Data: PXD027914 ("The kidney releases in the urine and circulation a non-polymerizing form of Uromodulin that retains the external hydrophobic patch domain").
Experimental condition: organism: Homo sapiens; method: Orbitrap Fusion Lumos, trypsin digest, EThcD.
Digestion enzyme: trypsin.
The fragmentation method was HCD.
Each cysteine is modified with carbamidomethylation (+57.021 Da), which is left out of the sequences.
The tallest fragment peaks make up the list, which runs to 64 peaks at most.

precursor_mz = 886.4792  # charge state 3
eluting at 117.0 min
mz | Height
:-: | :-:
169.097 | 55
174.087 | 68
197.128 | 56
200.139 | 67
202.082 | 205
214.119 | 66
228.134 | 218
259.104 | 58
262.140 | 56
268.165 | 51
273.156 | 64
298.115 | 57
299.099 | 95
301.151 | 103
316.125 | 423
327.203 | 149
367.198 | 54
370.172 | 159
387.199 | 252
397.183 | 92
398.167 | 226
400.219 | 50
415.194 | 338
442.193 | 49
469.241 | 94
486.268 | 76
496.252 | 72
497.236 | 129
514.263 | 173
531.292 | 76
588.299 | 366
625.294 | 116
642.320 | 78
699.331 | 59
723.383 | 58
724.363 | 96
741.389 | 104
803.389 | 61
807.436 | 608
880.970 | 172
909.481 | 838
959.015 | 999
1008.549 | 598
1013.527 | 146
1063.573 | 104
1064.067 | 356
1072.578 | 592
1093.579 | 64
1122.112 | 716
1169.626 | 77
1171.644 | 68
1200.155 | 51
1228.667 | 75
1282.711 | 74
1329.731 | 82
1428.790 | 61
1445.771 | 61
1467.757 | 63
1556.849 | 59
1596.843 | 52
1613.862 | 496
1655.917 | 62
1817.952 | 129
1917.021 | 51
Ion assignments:
internal-PA	169.10
a2	174.09
internal-VQ-CO	200.14
b2	202.08
internal-GGV	214.12
internal-VQ	228.13
b3	259.10
y2	262.14
b4-H2O	298.12
b4-NH3	299.10
internal-SGGV	301.15
b4	316.13
internal-VVQ	327.20
a5	387.20
b5-H2O	397.18
b5-NH3	398.17
b5	415.19
internal-PTQD	442.19
a6	486.27
b6-H2O	496.25
b6-NH3	497.24
b6	514.26
y5	588.30
b7-NH3	625.29
b7	642.32
y6-NH3	699.33
b8-NH3	724.36
b8	741.39
y7	803.39
y14++	807.44
y15++	880.97
y16++	909.48
y17++	959.02
y18++	1008.55
y9	1013.53
y19-H2O++	1063.57
y19-NH3++	1064.07
y19++	1072.58
y20++	1122.11
y10	1169.63
y21++	1171.64
y22++	1200.16
y23++	1228.67
y11	1282.71
y12	1445.77
y14-NH3	1596.84
y14	1613.86
y16	1817.95
y17	1917.02
Top hit: NSGGVVQVVGFPAYLRPLSQPTQDK (more likely than not, 70%) / NSGGVVQVVGFPAYIRPLSQPTQDK (less likely, 20%)
The I/L forms fit the peaks equally well.
Precursor neutral mass: 2656.416 Da